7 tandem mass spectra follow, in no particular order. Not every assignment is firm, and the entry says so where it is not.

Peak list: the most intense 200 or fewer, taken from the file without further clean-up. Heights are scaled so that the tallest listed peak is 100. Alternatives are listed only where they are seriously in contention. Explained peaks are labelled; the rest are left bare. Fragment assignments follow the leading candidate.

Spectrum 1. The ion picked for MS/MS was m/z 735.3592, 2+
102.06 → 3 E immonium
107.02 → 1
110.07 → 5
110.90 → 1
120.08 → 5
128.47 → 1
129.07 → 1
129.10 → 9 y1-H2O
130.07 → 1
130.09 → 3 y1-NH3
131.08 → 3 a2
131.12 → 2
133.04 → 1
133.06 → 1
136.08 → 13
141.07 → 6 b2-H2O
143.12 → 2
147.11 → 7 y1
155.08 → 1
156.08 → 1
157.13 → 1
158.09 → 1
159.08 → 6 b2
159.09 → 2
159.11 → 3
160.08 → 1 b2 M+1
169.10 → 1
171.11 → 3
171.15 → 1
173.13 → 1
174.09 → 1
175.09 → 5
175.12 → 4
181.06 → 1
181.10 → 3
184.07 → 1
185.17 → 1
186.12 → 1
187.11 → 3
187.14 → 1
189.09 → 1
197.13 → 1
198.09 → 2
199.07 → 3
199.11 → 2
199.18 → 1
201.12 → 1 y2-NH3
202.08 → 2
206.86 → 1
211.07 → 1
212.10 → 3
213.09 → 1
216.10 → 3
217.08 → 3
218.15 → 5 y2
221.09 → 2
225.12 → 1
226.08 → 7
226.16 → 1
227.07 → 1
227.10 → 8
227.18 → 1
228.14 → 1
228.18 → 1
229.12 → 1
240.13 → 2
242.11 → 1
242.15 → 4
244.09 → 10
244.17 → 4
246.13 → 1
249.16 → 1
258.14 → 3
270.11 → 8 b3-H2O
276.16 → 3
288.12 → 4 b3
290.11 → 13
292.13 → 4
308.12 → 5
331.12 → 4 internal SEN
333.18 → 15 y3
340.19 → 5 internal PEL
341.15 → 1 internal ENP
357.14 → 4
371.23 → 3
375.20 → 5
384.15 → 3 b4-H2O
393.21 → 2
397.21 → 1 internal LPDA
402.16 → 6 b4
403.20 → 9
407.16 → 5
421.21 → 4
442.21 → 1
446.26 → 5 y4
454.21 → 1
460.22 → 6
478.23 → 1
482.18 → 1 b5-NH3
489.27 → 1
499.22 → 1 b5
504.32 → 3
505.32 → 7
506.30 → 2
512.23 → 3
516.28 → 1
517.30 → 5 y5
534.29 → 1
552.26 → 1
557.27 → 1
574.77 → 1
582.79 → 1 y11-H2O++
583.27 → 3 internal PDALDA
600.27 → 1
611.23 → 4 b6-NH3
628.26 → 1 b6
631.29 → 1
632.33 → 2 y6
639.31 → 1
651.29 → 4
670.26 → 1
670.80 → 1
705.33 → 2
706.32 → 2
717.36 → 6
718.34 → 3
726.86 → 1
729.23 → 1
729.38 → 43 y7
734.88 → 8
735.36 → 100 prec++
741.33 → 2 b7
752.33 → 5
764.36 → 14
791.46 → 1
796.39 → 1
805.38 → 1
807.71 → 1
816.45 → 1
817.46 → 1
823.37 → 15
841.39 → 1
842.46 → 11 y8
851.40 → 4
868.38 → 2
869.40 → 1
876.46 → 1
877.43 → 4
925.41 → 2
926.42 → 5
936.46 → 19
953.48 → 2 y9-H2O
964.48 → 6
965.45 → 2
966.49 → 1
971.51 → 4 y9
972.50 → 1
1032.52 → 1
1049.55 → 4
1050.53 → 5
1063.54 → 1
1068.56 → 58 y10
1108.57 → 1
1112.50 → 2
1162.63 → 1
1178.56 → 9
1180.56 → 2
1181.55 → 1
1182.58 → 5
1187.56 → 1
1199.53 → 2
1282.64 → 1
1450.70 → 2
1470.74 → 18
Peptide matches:
  ASENPELPDALDAK (confidence 99%)
Precursor mass error: -0.5 ppm
Specificity: one end was not made by the enzyme

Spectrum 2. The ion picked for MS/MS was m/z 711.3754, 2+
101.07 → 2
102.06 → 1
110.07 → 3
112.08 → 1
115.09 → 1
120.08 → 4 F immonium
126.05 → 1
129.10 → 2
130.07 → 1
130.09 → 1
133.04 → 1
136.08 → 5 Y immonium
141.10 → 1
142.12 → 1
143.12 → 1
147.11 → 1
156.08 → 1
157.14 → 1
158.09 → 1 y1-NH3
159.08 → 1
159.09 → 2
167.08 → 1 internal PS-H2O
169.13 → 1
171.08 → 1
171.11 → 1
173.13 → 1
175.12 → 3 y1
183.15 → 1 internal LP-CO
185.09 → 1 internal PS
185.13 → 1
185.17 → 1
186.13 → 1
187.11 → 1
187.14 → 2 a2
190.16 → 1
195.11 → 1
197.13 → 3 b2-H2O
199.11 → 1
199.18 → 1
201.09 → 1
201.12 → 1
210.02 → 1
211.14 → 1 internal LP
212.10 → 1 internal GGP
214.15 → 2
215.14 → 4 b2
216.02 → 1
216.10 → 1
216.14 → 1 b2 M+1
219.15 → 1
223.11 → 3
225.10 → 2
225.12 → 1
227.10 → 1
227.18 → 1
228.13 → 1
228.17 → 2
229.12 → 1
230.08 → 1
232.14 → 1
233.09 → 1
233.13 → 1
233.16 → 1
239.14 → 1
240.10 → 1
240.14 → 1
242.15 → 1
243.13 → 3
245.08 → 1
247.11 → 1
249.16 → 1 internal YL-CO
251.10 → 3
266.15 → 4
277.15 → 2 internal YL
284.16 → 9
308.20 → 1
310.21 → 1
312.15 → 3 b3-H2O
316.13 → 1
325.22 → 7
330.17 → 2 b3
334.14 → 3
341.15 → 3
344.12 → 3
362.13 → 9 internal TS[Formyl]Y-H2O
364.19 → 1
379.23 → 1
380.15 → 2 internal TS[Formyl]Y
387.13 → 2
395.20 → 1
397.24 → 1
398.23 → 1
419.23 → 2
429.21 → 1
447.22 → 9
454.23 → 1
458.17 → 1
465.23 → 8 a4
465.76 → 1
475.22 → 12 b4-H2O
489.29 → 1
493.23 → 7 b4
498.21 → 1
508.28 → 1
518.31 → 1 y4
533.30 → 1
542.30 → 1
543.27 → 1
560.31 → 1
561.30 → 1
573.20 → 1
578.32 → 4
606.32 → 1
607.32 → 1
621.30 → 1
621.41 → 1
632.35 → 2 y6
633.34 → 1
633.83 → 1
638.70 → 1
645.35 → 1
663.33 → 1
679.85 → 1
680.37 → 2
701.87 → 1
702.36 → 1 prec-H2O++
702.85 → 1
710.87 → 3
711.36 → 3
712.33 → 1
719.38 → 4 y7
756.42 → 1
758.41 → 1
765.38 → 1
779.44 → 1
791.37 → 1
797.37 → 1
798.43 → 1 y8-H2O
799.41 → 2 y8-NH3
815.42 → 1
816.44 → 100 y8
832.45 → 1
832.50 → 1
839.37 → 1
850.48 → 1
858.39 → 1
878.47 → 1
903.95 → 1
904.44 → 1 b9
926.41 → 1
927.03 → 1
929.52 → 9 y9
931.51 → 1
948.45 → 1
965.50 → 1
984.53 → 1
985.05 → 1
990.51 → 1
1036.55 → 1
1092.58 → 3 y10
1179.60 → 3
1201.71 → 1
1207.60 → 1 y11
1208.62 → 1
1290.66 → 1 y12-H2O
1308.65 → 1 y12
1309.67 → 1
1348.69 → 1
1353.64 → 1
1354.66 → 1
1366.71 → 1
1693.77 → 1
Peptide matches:
  ITS[Formyl]YLPSGGPFVR (confidence 80%)

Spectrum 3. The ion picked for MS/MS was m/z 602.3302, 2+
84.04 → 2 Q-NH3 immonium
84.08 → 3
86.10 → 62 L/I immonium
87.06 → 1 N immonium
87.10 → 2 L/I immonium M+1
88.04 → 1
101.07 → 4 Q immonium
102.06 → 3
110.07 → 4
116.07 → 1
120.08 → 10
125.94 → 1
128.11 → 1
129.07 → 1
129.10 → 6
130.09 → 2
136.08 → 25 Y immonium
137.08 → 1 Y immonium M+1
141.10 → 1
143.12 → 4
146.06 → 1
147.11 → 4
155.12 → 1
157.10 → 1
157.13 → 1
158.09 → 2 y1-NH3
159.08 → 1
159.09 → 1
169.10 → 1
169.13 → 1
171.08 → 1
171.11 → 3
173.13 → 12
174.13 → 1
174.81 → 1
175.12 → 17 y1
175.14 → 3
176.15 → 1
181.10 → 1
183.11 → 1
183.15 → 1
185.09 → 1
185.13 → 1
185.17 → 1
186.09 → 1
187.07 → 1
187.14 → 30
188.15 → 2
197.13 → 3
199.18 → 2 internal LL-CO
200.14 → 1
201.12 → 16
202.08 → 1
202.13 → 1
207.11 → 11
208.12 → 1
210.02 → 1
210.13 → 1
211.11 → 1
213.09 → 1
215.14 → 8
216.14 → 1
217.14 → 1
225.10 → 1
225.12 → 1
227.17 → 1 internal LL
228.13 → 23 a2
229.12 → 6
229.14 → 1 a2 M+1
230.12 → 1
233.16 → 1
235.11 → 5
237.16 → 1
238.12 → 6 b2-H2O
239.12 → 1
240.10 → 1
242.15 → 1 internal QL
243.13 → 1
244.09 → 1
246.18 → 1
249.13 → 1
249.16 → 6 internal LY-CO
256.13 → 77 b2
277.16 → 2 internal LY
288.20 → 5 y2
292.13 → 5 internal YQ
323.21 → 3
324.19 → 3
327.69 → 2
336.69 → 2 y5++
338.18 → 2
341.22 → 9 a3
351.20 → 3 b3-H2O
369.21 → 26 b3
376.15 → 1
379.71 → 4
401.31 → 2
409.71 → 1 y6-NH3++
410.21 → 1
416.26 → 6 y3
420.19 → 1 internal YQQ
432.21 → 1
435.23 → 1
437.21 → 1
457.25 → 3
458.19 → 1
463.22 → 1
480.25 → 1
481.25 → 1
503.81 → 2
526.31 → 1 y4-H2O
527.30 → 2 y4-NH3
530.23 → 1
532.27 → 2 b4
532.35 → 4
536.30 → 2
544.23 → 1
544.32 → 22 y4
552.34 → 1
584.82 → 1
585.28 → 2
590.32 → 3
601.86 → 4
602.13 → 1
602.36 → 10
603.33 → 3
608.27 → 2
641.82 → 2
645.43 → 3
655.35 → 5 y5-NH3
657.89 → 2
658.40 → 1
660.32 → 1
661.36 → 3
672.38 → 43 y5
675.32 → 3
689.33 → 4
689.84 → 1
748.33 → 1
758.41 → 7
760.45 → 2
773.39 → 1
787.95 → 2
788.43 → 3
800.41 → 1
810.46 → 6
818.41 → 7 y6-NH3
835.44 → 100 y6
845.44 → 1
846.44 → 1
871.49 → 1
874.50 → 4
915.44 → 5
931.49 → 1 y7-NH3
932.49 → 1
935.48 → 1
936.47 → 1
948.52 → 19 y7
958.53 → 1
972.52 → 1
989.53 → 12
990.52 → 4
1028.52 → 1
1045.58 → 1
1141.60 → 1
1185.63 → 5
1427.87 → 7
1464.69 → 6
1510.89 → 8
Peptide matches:
  [Formyl]-NLLYQQQLR (confidence 85%)
Precursor mass error: +4.2 ppm

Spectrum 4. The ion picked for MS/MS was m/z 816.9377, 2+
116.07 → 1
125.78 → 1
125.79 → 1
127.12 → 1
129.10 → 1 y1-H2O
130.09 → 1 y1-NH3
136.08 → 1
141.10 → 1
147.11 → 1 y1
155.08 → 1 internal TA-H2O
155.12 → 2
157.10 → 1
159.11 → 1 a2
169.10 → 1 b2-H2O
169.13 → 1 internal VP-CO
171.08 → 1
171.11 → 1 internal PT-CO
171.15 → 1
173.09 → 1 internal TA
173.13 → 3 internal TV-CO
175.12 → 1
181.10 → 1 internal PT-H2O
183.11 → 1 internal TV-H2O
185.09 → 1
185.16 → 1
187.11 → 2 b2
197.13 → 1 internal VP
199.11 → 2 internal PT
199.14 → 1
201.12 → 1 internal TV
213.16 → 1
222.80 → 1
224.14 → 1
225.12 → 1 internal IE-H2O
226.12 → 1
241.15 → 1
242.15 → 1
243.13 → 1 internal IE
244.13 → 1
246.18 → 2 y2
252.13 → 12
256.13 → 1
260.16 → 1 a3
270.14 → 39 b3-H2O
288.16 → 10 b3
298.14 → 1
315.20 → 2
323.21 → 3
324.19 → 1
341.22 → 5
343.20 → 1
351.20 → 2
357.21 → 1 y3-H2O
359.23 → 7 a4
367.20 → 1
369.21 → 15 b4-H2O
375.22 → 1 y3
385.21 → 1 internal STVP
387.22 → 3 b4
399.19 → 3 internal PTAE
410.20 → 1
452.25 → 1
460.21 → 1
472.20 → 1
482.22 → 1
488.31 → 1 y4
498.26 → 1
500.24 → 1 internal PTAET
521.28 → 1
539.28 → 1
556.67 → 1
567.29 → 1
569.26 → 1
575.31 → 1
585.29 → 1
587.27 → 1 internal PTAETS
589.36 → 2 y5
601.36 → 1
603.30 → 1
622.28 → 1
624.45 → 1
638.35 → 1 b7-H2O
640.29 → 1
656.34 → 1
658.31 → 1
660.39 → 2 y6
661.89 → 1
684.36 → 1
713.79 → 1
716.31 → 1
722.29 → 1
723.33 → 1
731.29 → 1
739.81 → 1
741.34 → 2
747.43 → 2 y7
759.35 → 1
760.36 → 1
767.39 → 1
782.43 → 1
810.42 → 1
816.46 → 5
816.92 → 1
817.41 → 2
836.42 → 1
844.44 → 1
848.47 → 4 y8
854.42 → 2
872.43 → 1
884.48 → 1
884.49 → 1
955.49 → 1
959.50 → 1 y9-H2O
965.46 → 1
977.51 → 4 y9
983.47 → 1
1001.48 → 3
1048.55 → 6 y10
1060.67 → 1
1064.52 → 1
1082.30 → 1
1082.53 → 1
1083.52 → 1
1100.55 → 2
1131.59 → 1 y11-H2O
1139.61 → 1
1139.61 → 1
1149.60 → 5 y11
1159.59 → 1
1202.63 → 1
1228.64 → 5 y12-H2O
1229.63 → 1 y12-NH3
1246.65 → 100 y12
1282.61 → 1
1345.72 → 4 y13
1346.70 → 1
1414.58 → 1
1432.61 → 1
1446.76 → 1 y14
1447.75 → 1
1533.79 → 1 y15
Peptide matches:
  VSTVPTAETSATIEVK (confidence 99%)
Precursor mass error: -0.6 ppm
Specificity: one end was not made by the enzyme

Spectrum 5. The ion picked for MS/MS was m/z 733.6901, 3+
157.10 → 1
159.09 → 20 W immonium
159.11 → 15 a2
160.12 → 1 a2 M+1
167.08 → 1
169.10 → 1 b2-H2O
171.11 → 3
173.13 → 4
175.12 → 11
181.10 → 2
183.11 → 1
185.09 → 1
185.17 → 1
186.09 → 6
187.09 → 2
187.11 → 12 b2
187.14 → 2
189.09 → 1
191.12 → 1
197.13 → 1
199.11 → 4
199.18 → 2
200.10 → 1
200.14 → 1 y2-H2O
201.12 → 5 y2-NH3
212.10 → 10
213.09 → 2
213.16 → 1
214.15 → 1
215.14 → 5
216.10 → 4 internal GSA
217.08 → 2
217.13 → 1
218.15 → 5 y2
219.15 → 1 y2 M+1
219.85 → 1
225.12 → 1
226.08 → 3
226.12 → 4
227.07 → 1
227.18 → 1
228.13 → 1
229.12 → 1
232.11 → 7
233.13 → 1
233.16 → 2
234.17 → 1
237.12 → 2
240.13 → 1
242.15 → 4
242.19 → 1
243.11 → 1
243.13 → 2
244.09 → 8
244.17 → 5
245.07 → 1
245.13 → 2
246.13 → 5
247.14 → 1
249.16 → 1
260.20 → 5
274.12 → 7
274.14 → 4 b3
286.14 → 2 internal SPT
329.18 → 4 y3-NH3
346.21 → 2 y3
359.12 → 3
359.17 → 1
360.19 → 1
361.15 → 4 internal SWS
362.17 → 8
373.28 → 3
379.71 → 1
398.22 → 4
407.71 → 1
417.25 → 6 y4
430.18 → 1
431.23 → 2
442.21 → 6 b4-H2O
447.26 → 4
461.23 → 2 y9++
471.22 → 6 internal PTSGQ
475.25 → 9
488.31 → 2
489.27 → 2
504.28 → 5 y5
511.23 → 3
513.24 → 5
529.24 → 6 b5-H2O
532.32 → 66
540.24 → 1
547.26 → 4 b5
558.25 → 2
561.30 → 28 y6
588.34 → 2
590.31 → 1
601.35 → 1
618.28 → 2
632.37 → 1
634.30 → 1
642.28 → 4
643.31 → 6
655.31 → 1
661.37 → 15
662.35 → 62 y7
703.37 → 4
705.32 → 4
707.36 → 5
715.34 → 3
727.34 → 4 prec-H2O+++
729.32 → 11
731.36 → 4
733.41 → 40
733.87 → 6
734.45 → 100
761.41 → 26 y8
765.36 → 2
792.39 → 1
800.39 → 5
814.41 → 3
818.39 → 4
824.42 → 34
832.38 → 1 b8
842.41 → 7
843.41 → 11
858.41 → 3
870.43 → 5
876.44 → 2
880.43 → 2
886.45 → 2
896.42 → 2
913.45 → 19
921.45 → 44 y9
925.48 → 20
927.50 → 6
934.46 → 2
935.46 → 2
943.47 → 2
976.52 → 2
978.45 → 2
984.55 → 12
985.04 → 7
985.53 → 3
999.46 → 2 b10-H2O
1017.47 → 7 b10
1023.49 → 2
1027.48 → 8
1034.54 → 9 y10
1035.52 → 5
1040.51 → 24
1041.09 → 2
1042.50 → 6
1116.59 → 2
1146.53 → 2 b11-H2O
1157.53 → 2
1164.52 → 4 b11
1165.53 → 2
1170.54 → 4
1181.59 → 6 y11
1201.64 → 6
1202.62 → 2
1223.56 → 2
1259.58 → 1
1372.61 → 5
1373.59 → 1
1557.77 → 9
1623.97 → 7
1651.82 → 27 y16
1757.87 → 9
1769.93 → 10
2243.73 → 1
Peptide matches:
  SVSWSPTSGQFLC[Carbamidomethyl]VTGSAQAK picked at isotope +1 (confidence 99%)

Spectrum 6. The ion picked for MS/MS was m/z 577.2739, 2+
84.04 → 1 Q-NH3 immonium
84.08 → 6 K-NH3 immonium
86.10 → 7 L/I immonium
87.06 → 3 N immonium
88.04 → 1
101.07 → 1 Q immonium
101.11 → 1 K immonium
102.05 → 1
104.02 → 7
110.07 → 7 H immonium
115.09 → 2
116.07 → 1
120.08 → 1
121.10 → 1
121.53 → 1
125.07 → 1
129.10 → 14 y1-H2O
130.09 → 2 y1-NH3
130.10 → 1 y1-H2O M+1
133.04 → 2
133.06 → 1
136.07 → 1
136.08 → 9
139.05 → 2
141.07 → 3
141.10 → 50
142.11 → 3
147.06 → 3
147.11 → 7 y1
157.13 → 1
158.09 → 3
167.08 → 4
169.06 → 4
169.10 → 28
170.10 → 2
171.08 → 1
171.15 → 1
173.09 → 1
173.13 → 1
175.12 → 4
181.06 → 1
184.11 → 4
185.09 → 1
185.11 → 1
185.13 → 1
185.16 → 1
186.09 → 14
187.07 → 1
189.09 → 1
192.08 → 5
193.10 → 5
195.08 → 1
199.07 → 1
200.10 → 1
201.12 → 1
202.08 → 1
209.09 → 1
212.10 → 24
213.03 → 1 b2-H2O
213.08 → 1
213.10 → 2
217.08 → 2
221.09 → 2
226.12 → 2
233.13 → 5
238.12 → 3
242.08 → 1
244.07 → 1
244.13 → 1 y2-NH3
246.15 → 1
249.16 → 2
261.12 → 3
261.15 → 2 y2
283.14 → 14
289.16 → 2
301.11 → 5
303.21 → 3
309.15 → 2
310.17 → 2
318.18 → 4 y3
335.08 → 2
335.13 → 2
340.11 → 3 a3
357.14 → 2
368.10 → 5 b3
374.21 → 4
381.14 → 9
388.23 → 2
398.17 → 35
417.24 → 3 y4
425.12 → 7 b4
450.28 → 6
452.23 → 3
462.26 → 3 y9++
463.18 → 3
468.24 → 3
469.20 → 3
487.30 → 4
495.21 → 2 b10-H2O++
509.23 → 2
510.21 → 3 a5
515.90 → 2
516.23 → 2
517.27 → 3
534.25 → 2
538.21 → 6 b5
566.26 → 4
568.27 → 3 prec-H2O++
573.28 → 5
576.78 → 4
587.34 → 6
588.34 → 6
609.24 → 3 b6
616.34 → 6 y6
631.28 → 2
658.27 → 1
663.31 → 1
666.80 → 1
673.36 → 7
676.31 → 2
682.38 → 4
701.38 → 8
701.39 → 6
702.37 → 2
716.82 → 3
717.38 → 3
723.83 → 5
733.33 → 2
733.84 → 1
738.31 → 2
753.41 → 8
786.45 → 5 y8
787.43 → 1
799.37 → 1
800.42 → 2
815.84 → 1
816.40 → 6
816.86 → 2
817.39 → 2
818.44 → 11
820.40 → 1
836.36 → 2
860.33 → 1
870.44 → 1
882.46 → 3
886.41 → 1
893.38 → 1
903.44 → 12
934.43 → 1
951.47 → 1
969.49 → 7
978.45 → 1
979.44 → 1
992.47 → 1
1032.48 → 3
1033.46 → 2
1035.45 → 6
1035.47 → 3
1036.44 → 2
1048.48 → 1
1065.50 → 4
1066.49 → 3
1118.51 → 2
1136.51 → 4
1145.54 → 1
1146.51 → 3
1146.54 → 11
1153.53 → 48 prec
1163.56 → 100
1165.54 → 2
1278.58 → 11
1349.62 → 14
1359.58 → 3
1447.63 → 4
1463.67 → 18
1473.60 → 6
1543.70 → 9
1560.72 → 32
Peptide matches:
  C[Pyro-carbamidomethyl]SHGIAQVGNK (confidence 40%)

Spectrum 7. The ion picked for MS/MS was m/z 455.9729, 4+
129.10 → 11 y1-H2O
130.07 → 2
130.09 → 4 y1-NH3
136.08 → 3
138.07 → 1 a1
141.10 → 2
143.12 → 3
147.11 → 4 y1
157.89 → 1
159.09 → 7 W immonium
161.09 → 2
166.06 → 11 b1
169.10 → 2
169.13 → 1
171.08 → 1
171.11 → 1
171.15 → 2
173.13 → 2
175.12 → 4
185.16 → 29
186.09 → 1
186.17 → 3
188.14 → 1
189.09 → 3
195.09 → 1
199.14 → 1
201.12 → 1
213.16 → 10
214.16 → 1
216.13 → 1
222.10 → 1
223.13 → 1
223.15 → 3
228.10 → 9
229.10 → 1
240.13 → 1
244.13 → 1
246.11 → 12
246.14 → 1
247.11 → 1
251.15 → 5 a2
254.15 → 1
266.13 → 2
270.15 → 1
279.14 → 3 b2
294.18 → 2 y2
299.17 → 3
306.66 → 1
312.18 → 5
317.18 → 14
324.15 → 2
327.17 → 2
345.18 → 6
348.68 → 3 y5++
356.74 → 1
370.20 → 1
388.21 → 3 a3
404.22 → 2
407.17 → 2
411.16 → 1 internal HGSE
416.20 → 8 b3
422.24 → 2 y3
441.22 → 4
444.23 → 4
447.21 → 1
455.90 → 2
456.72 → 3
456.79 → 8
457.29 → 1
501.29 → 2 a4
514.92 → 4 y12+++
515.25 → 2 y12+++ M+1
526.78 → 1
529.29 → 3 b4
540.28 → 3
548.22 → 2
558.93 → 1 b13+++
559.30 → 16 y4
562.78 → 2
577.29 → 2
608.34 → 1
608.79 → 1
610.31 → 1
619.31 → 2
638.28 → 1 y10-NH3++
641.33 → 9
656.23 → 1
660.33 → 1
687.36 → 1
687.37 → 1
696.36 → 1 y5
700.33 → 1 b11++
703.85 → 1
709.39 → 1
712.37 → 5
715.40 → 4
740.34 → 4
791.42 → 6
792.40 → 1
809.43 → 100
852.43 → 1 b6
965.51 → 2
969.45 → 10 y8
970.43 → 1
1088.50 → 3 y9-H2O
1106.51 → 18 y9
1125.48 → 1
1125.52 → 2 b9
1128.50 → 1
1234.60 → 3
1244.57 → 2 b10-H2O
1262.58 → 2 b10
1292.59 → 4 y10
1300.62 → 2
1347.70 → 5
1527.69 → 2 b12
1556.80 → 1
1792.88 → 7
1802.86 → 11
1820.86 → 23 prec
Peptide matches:
  [Formyl]-HIHIWHGSEHHQFK (confidence 85%)
Precursor mass error: -1.7 ppm

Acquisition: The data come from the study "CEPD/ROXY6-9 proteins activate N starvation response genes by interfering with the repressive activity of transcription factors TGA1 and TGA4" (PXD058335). The biological source of the sample is Arabidopsis thaliana. The protease here was trypsin. The mass spectrometer used for acquisition was Q Exactive HF. The peak lists were processed by MaxQuant, which moves fragments of known charge to their 1+ m/z.